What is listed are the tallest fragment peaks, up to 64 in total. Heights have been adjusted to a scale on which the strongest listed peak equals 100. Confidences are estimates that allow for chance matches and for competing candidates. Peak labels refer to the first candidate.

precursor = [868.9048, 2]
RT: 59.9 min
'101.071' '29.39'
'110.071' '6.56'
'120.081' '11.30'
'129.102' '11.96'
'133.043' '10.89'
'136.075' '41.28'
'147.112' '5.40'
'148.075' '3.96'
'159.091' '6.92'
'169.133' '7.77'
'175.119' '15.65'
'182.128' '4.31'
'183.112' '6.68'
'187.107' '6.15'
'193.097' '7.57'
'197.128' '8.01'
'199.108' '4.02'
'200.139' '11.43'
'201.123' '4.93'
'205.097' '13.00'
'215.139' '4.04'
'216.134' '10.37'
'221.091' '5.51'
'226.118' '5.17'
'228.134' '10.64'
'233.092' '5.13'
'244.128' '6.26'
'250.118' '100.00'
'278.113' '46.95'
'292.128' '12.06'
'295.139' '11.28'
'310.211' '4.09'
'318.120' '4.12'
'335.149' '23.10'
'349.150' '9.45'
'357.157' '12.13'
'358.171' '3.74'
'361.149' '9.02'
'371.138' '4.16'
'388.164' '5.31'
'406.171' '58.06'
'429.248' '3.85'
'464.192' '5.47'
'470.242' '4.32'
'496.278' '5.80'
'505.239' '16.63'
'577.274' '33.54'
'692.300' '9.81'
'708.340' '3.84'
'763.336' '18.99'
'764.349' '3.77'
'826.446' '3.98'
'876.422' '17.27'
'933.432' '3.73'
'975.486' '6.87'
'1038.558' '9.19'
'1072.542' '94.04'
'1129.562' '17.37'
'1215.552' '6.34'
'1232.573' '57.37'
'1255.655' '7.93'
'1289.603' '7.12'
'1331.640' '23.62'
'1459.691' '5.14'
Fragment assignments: 175.119 is y1 +R, 335.149 is y2 +C[Carbamidomethyl], 464.192 is y3 +E, 577.274 is y4 +I, 692.300 is y5 +D, 763.336 is y6 +A, 876.422 is y7 +L, 975.486 is y8 +V, 1072.542 is y9 +P, 1232.573 is y10 +C[Carbamidomethyl], 1331.640 is y11 +V, 1459.691 is y12 +Q, 278.113 is b2 +[Carbamidomethyl]-GY, 406.171 is b3 +Q, 505.239 is b4 +V, 318.120 is y2-NH3, 1215.552 is y10-NH3, 388.164 is b3-H2O, 250.118 is a2, 169.133 is internal PV-CO, 197.128 is internal PV, 200.139 is internal QV-CO, 228.134 is internal QV, 292.128 is internal YQ, 310.211 is internal PVL, 357.157 is internal VC[Carbamidomethyl]P, 470.242 is internal C[Carbamidomethyl]PVL, 496.278 is internal PVLAD, 101.071 is Q immonium, 133.043 is C(cam) immonium, 136.075 is Y immonium
Best hit: [Carbamidomethyl]-GYQVC[Carbamidomethyl]PVLADIEC[Carbamidomethyl]R
Conf.: 70%
Not ruled out: none

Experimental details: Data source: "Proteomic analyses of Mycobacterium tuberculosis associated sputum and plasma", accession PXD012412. Organisms in this study: Mycobacterium tuberculosis and Homo sapiens. Recorded for this sample: extract: FASP tryptic digest. enzyme=trypsin. Spectra from Q Exactive, fragmentation method HCD.